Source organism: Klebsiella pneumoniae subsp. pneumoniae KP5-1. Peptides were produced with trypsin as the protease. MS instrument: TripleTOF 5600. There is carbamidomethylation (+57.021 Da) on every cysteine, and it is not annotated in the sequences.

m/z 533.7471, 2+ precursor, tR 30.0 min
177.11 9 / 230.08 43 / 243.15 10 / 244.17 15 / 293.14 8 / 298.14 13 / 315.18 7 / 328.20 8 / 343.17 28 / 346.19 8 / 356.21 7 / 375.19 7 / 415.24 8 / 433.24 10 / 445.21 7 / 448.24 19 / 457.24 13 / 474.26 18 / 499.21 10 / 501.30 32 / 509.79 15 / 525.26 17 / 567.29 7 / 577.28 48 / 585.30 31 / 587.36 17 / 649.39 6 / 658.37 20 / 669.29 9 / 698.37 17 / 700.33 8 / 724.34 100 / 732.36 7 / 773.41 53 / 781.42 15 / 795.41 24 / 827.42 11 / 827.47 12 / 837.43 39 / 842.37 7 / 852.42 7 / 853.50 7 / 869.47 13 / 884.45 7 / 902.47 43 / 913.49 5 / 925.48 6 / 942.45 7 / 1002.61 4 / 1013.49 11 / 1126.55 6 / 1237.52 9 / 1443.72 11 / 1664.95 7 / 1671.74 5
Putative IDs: {"DNLFELCR": "near certain"}
Elemental formula: C45H71N13O15S
Cleavages seen: 5 of 7
Measured neutral mass: 1065.480 Da
Annotation:
y3: 448.24
y4: 577.28
y5: 724.34
y6: 837.43
b2: 230.08
b3: 343.17
b6: 732.36